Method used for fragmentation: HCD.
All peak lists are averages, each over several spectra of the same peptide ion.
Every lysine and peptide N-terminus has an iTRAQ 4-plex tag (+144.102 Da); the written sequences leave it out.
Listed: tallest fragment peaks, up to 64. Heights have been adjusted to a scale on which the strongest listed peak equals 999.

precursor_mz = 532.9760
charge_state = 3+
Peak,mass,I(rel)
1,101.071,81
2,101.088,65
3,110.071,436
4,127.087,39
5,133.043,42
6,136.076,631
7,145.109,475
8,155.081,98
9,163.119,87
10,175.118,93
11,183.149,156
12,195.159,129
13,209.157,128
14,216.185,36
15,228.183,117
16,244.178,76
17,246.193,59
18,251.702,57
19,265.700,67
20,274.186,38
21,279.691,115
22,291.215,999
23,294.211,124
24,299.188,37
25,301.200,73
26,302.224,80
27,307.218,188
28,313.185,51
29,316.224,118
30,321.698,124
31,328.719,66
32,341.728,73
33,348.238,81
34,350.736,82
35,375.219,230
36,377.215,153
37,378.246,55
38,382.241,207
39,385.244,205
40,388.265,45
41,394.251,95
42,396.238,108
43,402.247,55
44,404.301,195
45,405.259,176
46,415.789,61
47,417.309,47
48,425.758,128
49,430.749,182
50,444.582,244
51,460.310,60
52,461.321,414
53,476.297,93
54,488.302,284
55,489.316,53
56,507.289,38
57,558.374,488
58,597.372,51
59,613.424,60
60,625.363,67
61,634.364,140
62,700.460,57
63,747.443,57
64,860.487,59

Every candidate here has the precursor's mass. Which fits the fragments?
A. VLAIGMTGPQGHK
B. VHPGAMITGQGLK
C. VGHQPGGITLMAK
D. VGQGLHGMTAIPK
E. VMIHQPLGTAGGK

The answer is E. b and y ions that find a matching peak: 2 for A, 5 for B, 3 for C, 4 for D and 12 for E.

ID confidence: 99%
Explained peaks: y1 (291.215) | y2 (348.238) | y3 (405.259) | y4 (476.297) | y6 (634.364) | y7 (747.443) | b1 (244.178) | b2 (375.219) | b3 (488.302) | b4 (625.363) | b4++ (313.185) | b5++ (377.215) | y1-NH3 (274.186) | a1 (216.185) | a3 (460.310) | a4 (597.372) | immonium Q (101.071) | immonium H (110.071) | intact tag (145.109)